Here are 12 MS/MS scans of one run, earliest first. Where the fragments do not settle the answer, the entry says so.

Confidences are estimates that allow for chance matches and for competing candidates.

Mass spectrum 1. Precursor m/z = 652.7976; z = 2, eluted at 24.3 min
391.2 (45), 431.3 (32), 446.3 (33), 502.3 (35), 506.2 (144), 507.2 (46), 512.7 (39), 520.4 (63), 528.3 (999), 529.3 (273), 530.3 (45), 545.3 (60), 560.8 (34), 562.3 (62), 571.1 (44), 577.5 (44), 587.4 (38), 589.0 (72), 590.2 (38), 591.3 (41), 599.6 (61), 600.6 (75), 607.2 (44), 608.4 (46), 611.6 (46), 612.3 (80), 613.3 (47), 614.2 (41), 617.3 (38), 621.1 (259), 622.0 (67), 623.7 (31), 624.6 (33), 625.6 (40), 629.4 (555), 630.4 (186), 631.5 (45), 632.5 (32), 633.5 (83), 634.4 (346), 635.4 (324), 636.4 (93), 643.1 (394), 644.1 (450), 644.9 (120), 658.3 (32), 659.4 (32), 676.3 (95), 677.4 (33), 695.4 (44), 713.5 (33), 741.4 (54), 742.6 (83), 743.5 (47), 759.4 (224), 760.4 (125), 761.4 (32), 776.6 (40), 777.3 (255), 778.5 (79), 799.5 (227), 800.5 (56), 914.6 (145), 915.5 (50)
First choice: M(+15.99)N(+0.98)QDGLTPQQR
Confidence: 90%
Also possible: M(+15.99)NQ(+0.98)DGLTPQQR - 10%
Same sequence; the site is what is uncertain.
PTMs: oxidation on M1 and deamidation on N2
Chemical formula: C51H85N17O21S
Backbone bonds with an ion: 6 of 10
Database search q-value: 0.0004
Source protein: Hippocalcin-like protein 4 (Hpcal4, Q8BGZ1)
What each peak is (first sequence):
431.3 → y3
506.2 → b4
507.2 → b4 isotope
528.3 → y4
529.3 → y4 isotope
545.3 → b5-H2O
612.3 → y5-NH3
629.4 → y5
630.4 → y5 isotope
644.1 → p-H2O^2+
658.3 → b6-H2O
676.3 → b6
677.4 → b6 isotope
742.6 → y6
743.5 → y6 isotope
759.4 → b7-H2O
760.4 → b7-H2O isotope
777.3 → b7
778.5 → b7 isotope
799.5 → y7
800.5 → y7 isotope
914.6 → y8
915.5 → y8 isotope

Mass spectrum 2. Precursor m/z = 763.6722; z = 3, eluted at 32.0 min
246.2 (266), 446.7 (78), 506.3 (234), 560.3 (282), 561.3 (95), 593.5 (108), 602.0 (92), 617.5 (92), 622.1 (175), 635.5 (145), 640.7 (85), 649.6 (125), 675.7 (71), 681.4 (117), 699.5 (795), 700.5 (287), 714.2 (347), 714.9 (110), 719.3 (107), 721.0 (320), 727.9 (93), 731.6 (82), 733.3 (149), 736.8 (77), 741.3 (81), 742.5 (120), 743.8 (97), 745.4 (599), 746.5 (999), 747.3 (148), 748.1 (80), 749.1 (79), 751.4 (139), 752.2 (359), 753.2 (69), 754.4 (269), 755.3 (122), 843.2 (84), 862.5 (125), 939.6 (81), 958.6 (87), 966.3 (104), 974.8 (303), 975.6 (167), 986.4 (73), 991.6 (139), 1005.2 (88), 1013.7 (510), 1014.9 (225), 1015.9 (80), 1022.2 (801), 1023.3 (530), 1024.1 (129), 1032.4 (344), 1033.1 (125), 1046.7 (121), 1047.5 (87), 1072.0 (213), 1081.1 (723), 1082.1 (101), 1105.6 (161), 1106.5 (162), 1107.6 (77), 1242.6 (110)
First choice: KPDAYTEQLHN(+0.98)EEENEDAR
Confidence: 55%
Also possible: KPDAYTEQ(+0.98)LHNEEENEDAR - 40%
Same sequence; the site is what is uncertain.
Source protein: Proton-transporting V-type ATPase complex assembly regulator TMEM9 (Tmem9, Q9CR23)
What each peak is (first sequence):
246.2 → y2
714.2 → b12^2+
721.0 → y18^3+
733.3 → y6
862.5 → y7
939.6 → y15^2+
974.8 → y16^2+
991.6 → y8
1013.7 → b17-H2O^2+
1022.2 → b17^2+
1032.4 → y17^2+
1046.7 → b9
1047.5 → b9 isotope
1081.1 → y18^2+
1106.5 → y9
1107.6 → y9 isotope

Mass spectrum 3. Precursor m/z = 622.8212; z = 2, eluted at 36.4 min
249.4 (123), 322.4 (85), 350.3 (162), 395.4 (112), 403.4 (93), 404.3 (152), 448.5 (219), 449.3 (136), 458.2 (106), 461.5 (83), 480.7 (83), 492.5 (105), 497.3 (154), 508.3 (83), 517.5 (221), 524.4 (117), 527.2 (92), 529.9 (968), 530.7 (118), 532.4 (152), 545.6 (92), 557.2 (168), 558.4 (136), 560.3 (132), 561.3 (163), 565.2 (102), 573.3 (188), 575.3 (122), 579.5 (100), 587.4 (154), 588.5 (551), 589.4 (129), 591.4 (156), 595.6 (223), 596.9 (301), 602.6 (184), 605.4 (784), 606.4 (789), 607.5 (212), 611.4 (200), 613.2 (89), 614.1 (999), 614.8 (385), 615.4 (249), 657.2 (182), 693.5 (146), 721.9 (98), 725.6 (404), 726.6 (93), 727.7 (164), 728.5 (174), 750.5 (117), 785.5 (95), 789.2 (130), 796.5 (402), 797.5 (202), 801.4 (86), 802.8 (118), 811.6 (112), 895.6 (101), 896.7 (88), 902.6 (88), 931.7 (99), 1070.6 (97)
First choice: ADYVAHATQLR
Confidence: 99%
PTMs: none
Chemical formula: C54H85N17O17
Backbone bonds with an ion: 8 of 10
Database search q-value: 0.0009
Source protein: Heme-binding protein 1 (Hebp1, Q9R257)
What each peak is:
322.4 → a3
350.3 → b3
448.5 → y8^2+
517.5 → y4
529.9 → y9^2+
587.4 → y10^2+
588.5 → y5
589.4 → y5 isotope
614.1 → p-H2O^2+
614.8 → p-NH3^2+
725.6 → y6
726.6 → y6 isotope
728.5 → b7
796.5 → y7
797.5 → y7 isotope
895.6 → y8
1070.6 → b10

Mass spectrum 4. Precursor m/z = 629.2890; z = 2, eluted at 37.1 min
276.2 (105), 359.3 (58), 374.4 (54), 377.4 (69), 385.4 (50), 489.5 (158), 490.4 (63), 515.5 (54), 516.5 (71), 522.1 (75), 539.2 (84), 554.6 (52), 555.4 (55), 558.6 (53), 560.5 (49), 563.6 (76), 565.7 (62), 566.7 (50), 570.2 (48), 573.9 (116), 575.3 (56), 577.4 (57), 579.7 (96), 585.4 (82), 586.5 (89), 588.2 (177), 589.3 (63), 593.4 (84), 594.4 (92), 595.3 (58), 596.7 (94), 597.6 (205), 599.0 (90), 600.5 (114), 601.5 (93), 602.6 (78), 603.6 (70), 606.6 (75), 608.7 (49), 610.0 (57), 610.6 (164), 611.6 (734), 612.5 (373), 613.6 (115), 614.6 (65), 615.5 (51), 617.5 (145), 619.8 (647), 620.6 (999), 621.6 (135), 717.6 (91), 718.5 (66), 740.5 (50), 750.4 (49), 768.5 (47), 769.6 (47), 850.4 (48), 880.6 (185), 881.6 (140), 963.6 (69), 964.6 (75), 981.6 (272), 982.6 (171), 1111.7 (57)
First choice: M(+15.99)QTYEVDLNK isolated at M+1
Confidence: 75%
Also possible: M(+15.99)QTYEVDLN(+0.98)K - 10%; none of these - 15%
Source protein: Succinate dehydrogenase [ubiquinone] iron-sulfur subunit, mitochondrial (Sdhb, Q9CQA3)
What each peak is (first sequence):
276.2 → b2
374.4 → y3
377.4 → b3
489.5 → y4
490.4 → y4 isotope
555.4 → y9^2+
588.2 → y5
589.3 → y5 isotope
619.8 → p-H2O^2+
717.6 → y6
750.4 → b6-H2O
768.5 → b6
880.6 → y7
963.6 → y8-H2O
964.6 → y8-NH3
981.6 → y8
982.6 → y8 isotope

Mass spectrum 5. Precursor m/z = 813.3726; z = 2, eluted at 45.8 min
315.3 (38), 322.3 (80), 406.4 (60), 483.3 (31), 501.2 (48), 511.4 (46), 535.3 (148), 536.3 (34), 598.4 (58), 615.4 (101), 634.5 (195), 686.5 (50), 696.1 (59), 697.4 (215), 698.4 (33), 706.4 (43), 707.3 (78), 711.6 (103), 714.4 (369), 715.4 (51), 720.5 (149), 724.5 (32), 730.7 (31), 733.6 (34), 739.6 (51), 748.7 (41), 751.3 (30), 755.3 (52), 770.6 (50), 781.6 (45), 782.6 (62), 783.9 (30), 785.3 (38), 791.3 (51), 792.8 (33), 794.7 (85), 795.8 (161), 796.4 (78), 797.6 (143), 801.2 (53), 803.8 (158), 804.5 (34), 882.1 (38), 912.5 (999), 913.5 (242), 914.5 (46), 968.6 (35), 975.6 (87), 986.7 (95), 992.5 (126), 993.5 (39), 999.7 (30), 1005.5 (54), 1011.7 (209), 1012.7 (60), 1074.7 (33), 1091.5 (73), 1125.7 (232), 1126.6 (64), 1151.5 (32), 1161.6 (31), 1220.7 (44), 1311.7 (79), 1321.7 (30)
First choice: ADQWNVN(+0.98)YVETSAK
Confidence: 99%
PTMs: deamidation on N7
Chemical formula: C71H104N18O26
Backbone bonds with an ion: 10 of 13
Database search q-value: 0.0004
Source protein: Ras-related protein Ral-A (Rala, P63321)
What each peak is:
315.3 → b3
406.4 → y4
483.3 → b4-H2O
501.2 → b4
535.3 → y5
536.3 → y5 isotope
598.4 → b5-NH3
615.4 → b5
634.5 → y6
697.4 → b6-NH3
698.4 → b6-NH3 isotope
711.6 → y12-H2O^2+
714.4 → b6
715.4 → b6 isotope
720.5 → y12^2+
797.6 → y7
804.5 → p-H2O^2+
912.5 → y8
913.5 → y8 isotope
975.6 → b8-NH3
992.5 → b8
1011.7 → y9
1012.7 → y9 isotope
1091.5 → b9
1125.7 → y10
1126.6 → y10 isotope
1220.7 → b10
1311.7 → y11
1321.7 → b11

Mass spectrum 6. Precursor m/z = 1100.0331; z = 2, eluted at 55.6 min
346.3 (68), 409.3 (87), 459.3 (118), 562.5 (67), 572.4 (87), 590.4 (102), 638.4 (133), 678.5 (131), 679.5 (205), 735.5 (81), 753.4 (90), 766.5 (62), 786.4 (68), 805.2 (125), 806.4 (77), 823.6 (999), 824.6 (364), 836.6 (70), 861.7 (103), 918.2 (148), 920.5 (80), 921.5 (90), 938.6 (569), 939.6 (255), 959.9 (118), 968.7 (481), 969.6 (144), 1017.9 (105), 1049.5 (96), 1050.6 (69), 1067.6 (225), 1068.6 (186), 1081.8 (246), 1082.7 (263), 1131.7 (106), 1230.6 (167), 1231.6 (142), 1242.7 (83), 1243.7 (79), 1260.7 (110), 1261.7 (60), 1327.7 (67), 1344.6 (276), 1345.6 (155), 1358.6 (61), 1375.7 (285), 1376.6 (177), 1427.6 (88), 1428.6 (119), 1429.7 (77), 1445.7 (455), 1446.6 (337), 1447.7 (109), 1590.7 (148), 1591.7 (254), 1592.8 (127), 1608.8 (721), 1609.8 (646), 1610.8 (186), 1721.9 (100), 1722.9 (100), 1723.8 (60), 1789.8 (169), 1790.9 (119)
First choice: YVTLIYTNYEN(+0.98)GKNDYVK isolated at M+1
Confidence: 80%
Also possible: YVTLIYTN(+0.98)YEN(+0.98)GKNDYVK - 5%
Source protein: Glutathione S-transferase P 1 (Gstp1, P19157)
What each peak is (first sequence):
346.3 → b3-H2O
409.3 → y3
459.3 → b4-H2O
562.5 → a5
572.4 → b5-H2O
590.4 → b5
638.4 → y5
735.5 → b6-H2O
753.4 → b6
766.5 → y6
805.2 → y13^2+
823.6 → y7
824.6 → y7 isotope
836.6 → b7-H2O
861.7 → y14^2+
918.2 → y15^2+
920.5 → y8-H2O
921.5 → y8-NH3
938.6 → y8
939.6 → y8 isotope
968.7 → y16^2+ or b8
1049.5 → y9-H2O
1067.6 → y9
1068.6 → y9 isotope
1131.7 → b9
1230.6 → y10
1231.6 → y10 isotope
1242.7 → b10-H2O
1260.7 → b10
1261.7 → b10 isotope
1327.7 → y11-NH3
1344.6 → y11
1345.6 → y11 isotope
1358.6 → b11-NH3
1375.7 → b11
1376.6 → b11 isotope
1427.6 → y12-H2O
1428.6 → y12-NH3
1429.7 → y12-NH3 isotope
1445.7 → y12
1446.6 → y12 isotope
1590.7 → y13-H2O
1591.7 → y13-NH3
1592.8 → y13-NH3 isotope
1608.8 → y13
1609.8 → y13 isotope
1721.9 → y14
1722.9 → y14 isotope
1789.8 → b15
1790.9 → b15 isotope

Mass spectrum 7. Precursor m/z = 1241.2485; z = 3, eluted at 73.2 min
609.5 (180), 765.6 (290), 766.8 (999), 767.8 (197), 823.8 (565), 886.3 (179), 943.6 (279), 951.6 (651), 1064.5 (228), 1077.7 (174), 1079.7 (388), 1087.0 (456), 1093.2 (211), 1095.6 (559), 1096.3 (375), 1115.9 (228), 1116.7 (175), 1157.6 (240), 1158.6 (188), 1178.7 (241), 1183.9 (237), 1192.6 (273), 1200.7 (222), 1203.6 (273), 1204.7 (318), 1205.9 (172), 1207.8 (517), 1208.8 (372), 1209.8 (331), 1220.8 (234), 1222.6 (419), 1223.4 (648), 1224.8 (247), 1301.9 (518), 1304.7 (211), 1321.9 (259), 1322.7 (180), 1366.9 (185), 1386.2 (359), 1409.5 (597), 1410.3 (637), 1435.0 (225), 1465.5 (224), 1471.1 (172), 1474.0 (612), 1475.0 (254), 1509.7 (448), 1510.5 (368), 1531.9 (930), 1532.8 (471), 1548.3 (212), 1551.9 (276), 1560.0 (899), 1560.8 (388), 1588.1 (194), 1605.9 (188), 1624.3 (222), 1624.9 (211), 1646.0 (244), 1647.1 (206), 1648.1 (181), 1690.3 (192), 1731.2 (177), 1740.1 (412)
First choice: LETMQTAESESAMESHSLLNPN(+0.98)LQQGEGVLSSFR
Confidence: 40%
Also possible: LETMQTAESESAMESHSLLNPNLQ(+0.98)QGEGVLSSFR - 30%; LETMQTAESESAMESHSLLN(+0.98)PNLQQGEGVLSSFR - 10%; none of these - 20%
Same sequence; the site is what is uncertain.
Source protein: Ankyrin repeat domain-containing protein 46 (Ankrd46, Q8BTZ5)
What each peak is (first sequence):
609.5 → y5
765.6 → y7
951.6 → y9
1079.7 → y10
1095.6 → b20^2+
1192.6 → b22-H2O^2+
1203.6 → y33^3+
1207.8 → y11
1208.8 → y11 isotope
1222.6 → y22^2+
1301.9 → y24^2+
1386.2 → b25^2+
1409.5 → b13 or y26^2+
1465.5 → y27-H2O^2+
1509.7 → y28^2+
1548.3 → b29-H2O^2+
1624.3 → y30^2+

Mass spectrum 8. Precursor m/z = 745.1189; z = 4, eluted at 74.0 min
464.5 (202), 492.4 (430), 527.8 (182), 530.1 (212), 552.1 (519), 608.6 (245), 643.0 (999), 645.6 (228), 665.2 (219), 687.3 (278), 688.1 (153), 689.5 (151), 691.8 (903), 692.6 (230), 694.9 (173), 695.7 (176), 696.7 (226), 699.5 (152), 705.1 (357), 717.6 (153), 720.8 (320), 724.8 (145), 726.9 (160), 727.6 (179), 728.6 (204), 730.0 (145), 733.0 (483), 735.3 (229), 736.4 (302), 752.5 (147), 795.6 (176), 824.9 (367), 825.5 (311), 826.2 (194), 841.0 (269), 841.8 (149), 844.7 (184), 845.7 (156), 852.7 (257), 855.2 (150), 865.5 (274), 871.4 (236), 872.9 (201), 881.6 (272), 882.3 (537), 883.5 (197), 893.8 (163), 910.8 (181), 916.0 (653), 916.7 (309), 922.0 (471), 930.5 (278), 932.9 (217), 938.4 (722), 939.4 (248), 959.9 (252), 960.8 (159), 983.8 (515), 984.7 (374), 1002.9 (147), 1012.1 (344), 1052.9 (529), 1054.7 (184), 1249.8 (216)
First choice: VDDKVN(+0.98)FHFILFNNVDGHLYELDGR
Confidence: 35%
Also possible: VDDKVNFHFILFNN(+0.98)VDGHLYELDGR - 35%; VDDKVNFHFILFN(+0.98)NVDGHLYELDGR - 10%; none of these - 20%
Same sequence; the site is what is uncertain.
What each peak is (first sequence):
705.1 → b18^3+
720.8 → y18^3+
735.3 → y6-NH3
752.5 → y6
824.9 → y14^2+
841.0 → y21^3+
865.5 → y7
881.6 → y15^2+
922.0 → y23^3+
938.4 → y16^2+ or b8-H2O
959.9 → b16^2+

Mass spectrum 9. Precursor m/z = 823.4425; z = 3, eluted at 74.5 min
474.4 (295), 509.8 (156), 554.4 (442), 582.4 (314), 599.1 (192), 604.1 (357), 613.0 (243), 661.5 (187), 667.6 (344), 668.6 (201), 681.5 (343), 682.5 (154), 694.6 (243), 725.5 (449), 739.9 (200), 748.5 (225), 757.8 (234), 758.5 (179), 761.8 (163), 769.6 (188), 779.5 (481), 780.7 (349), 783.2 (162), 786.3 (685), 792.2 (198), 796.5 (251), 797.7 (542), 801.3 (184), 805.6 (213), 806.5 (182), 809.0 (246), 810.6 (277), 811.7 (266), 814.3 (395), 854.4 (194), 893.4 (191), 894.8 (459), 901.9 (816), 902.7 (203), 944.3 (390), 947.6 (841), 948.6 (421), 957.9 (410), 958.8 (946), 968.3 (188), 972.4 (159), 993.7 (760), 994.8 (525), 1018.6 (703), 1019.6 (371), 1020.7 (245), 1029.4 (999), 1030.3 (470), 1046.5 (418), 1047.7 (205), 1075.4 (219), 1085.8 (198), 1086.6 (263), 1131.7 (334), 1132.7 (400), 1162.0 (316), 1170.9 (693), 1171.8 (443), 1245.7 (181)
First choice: KGLIAAIC(+57.02)AGPTALLAHEVGFGC(+71.04)K
Confidence: 70%
Also possible: none of these - 30%
What each peak is:
474.4 → y8^2+
509.8 → y9^2+
554.4 → b6
582.4 → y5
613.0 → b13^2+
667.6 → b7
681.5 → y6
682.5 → y6 isotope
757.8 → y14^2+
761.8 → b16^2+ or y22^3+
786.3 → y15^2+
810.6 → y7 or b8-NH3
894.8 → b18^2+
901.9 → y17^2+
944.3 → b19^2+
947.6 → y8
948.6 → y8 isotope
957.9 → y18^2+
993.7 → y19^2+
1018.6 → y9
1019.6 → y9 isotope
1029.4 → y20^2+
1046.5 → b21^2+
1085.8 → y21^2+
1131.7 → y10
1162.0 → b23^2+
1170.9 → y23^2+

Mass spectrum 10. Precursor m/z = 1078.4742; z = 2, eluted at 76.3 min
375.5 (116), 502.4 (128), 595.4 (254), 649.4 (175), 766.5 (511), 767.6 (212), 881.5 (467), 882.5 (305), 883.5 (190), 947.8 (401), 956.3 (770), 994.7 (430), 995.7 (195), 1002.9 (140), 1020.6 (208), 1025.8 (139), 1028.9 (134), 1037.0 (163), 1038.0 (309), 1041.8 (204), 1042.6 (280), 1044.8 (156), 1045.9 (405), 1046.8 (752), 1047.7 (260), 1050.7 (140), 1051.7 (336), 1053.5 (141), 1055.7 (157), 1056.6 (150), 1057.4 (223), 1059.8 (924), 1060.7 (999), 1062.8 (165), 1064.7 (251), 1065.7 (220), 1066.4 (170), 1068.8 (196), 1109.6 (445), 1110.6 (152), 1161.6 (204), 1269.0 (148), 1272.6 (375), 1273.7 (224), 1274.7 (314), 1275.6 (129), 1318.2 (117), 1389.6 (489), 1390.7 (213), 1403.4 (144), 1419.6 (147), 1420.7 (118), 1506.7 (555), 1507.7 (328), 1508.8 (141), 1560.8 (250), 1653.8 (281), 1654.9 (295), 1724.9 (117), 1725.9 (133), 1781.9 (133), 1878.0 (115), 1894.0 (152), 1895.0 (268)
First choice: LMWAFSM(+15.99)YDLDGNGYISR isolated at M+1
Confidence: 55%
Also possible: LMWAFSM(+15.99)YDLDGN(+0.98)GYISR - 15%; none of these - 30%
Either deamidation, or the instrument picked a heavier isotope.
What each peak is (first sequence):
375.5 → y3
502.4 → b4
595.4 → y5
649.4 → b5
766.5 → y7
767.6 → y7 isotope
881.5 → y8
882.5 → y8 isotope
883.5 → b7
956.3 → y16^2+
994.7 → y9
995.7 → y9 isotope
1109.6 → y10
1110.6 → y10 isotope
1161.6 → b9
1272.6 → y11
1273.7 → y11 isotope
1274.7 → b10
1275.6 → b10 isotope
1389.6 → b11
1390.7 → b11 isotope
1419.6 → y12
1420.7 → y12 isotope
1506.7 → y13
1507.7 → y13 isotope
1560.8 → b13
1653.8 → y14
1654.9 → y14 isotope
1724.9 → y15
1725.9 → y15 isotope
1894.0 → b16

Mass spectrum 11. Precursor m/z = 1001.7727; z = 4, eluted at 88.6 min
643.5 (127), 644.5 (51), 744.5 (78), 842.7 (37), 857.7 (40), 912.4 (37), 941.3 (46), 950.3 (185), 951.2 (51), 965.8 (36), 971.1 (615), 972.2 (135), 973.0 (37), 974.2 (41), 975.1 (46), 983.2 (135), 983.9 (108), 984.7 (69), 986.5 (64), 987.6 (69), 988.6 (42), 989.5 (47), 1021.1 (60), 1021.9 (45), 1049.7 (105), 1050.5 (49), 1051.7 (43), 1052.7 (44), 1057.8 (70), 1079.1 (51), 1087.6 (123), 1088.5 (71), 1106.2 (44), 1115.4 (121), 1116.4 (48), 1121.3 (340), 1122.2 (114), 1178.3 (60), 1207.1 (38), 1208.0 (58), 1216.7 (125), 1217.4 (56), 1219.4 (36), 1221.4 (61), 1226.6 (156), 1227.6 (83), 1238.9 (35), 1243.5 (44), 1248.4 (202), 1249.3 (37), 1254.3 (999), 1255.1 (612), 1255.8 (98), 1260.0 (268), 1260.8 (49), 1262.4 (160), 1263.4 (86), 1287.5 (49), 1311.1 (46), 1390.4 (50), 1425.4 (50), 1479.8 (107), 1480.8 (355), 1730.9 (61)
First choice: ASFTEEMQKPKLRELLETGIQLLEEVEAATQPTGSK isolated at M+2
Confidence: 30%
Also possible: none of these - 70%
What each peak is:
986.5 → y19^2+
989.5 → y10
1052.7 → b9

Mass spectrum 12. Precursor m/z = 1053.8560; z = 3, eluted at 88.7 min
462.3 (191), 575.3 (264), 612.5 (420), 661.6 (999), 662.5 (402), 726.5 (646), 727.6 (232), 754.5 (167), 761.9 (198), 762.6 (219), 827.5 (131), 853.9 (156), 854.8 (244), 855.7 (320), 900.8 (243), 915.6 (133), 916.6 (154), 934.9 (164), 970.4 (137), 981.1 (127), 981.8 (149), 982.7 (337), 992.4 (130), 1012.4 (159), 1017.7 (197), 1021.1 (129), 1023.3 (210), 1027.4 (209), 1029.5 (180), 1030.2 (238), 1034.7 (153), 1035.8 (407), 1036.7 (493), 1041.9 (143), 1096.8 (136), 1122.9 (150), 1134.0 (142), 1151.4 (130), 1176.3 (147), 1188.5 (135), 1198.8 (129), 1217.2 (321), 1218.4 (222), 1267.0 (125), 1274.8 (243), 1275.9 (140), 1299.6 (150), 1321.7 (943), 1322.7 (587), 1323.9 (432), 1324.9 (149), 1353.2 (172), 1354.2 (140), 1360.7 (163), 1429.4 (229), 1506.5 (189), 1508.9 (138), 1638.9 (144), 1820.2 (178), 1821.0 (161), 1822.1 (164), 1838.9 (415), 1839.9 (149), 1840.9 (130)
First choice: LDLDN(+0.98)SGSLSVEEFMSLPELQQNPLVQR
Confidence: 65%
Also possible: none of these - 35%
What each peak is:
612.5 → y5
661.6 → y11^2+
726.5 → y6
727.6 → y6 isotope
754.5 → b14^2+
900.8 → y15^2+
916.6 → b9
982.7 → y8
1029.5 → y17^2+
1122.9 → y19^2+
1274.8 → b23^2+
1321.7 → y11
1322.7 → y11 isotope
1360.7 → b13
1429.4 → b26^2+
1638.9 → b15
1838.9 → b17
1839.9 → b17 isotope

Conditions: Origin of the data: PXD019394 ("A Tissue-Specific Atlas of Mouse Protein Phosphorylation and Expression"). The analysed material came from Mus musculus. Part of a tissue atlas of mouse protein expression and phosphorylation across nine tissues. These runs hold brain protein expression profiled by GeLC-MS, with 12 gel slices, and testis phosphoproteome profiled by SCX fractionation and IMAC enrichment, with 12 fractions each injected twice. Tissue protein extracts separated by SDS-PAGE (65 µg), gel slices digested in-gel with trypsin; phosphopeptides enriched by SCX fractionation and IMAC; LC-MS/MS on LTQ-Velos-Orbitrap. The sample: run type: fraction series; material: brain; extract: whole proteome, in-gel tryptic digest; fraction: 11. The proteins had been digested by trypsin. MS/MS fragmentation: CID. Low-resolution MS/MS; allow 0.5 m/z on fragment masses.